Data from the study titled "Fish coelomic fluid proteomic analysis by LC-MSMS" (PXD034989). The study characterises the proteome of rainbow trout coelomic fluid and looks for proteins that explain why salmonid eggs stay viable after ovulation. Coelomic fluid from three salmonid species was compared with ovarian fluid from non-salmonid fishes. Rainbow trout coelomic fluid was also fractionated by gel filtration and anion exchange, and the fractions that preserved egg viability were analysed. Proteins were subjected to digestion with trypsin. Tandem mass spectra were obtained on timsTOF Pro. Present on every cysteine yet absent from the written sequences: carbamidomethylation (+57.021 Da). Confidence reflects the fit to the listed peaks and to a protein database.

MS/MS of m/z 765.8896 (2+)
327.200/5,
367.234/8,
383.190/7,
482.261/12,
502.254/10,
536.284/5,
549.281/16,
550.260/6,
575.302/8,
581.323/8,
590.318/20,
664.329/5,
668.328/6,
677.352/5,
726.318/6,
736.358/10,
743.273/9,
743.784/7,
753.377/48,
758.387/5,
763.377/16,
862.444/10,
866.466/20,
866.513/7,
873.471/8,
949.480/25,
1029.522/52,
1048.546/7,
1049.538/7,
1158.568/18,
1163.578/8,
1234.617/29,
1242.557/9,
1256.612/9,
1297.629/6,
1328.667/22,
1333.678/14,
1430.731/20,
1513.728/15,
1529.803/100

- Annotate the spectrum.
  502.254  b5
590.318  y6
736.358  y7-NH3
753.377  y7
866.466  y8
1029.522  y9
1158.568  y10
1256.612  b11
1328.667  y12

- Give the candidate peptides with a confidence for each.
  TTGLEYLYIDSAGK
Probability: 0.99
Likely interfering peptide: VPVADVSVVDLTCR [z=2] - b4 367.234, b5 482.261, y4 549.281, y6 763.377, y7 862.444, y8 949.480, y9 1048.546, y10 1163.578, y11 1234.617, y12 1333.678, y13 1430.731